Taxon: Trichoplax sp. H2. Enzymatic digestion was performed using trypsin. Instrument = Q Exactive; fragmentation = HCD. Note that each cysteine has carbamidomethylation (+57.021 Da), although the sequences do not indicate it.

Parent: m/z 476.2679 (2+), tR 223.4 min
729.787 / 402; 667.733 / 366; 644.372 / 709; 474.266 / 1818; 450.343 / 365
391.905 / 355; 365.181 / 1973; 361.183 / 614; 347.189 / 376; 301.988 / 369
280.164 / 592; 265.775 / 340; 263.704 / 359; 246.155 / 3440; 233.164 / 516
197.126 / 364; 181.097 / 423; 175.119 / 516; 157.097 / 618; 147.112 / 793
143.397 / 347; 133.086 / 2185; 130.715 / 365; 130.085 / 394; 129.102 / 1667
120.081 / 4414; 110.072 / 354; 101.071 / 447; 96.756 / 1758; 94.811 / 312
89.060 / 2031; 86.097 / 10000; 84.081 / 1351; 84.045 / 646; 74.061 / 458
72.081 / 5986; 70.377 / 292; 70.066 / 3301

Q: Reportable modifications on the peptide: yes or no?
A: Yes, it carries cyclisation to pyroglutamate on the N-terminus.

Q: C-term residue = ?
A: Arginine, i.e. R.

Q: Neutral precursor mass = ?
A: 950.521 Da = 2 × (m/z − 1.00728).

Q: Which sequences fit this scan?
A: [-17.0265]-QPVGLIDAR
Certainty: confident

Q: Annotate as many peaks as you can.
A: imm. L/I = 86.097, imm. V = 72.081, y2 = 246.155, imm. P = 70.066, b4 = 365.181, y4 = 474.266, int. VG-CO = 129.102, y6 = 644.372, a1 = 84.045, int. VG = 157.097, y3 = 361.183, a3 = 280.164, y1 = 175.119, imm. Q = 101.071, a2 = 181.097

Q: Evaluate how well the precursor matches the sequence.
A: m/z (calc) = 476.2665; error = +2.9 ppm.

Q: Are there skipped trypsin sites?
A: No.

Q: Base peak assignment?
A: m/z 86.097, ion imm. L/I, the immonium ion of leucine or isoleucine.